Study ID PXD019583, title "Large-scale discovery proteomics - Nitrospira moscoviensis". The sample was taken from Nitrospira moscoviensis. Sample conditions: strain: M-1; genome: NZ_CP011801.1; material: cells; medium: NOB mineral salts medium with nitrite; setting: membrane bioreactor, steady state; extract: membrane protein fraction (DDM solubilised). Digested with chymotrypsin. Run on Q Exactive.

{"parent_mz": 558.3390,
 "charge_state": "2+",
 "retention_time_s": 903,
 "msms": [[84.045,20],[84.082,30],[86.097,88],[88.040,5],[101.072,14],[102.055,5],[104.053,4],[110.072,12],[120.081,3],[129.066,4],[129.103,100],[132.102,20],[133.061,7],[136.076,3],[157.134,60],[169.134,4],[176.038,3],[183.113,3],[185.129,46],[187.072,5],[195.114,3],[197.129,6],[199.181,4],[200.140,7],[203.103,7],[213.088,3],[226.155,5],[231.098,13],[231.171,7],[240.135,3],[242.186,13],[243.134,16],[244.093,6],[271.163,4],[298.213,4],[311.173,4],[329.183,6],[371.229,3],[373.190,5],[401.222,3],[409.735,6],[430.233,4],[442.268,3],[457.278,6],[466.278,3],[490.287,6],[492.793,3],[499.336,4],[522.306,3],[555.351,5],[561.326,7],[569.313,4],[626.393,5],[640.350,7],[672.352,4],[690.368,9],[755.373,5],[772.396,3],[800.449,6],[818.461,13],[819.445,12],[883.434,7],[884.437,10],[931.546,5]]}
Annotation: 132.102 (y1); 490.287 (y4); 561.326 (y5); 690.368 (y6); 818.461 (y7); 409.735 (y7^2+); 931.546 (y8); 466.278 (y8^2+); 185.129 (b2); 298.213 (b3); 555.351 (b5); 626.393 (b6); 492.793 (b9^2+); 243.134 (y2-18); 672.352 (y6-18); 800.449 (y7-18); 401.222 (y7-17^2+); 157.134 (a2); 200.140 (internal AK); 203.103 (internal TE-28); 213.088 (internal TE-18); 231.098 (internal TE); 242.186 (internal LK); 311.173 (internal KEA-18); 329.183 (internal KEA); 371.229 (internal LKE); 430.233 (internal EAKT); 442.268 (internal LKEA); 457.278 (internal KEAK); 84.045 (immonium E-18); 84.082 (immonium K-17); 86.097 (immonium L/I); 102.055 (immonium E)
Best match: ALLKEAKTEL - 99%
PTMs: none
Mass error: +3.3 ppm
Explained intensity: 62%
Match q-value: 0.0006
Protein: Small ribosomal subunit protein uS15 (rpsO, A0A0K2GIR7)